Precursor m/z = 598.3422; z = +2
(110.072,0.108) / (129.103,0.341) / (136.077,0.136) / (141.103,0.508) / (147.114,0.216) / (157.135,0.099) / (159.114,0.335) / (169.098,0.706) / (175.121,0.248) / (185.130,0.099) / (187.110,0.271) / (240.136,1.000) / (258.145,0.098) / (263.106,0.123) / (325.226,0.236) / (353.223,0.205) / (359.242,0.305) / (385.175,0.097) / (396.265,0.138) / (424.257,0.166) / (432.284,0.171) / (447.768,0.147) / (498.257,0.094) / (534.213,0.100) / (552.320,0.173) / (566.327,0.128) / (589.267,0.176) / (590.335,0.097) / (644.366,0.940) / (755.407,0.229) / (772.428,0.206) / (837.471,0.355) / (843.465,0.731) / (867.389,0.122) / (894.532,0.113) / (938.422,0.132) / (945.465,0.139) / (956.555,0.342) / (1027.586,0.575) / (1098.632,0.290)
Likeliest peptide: PAALAQPDTAIK
How sure: 99%
Modified residues: none | Chemical formula: C53H90N14O17 | Theoretical neutral mass: 1194.6608 Da | Error: +7.5 ppm | Bonds covered: 8 of 11 | Cleavage: one end was not made by the enzyme
Ion assignments:
y1-H2O: 129.103
a2: 141.103
y1: 147.114
internal-AL-CO: 157.135
b2: 169.098
internal-AL: 185.130
b3: 240.136
a4: 325.226
b4: 353.223
internal-PDTA: 385.175
a5: 396.265
b5: 424.257
y4: 432.284
internal-PDTAI: 498.257
b6: 552.320
y6: 644.366
y7-NH3: 755.407
y7: 772.428
y8: 843.465
y9: 956.555
y10: 1027.586
y11: 1098.632

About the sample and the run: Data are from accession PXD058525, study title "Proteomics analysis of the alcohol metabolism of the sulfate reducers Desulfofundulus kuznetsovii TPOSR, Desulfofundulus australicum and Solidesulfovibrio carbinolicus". Conditions of this sample: material: cells; genotype: wild type; treatment: electron donor: ethanol; dose: 20 mM; medium: sulfate basal medium with cobalt and vitamin B12; time: mid-exponential phase. Digestion protease: trypsin. MS/MS on Orbitrap Exploris 480, fragmentation by HCD.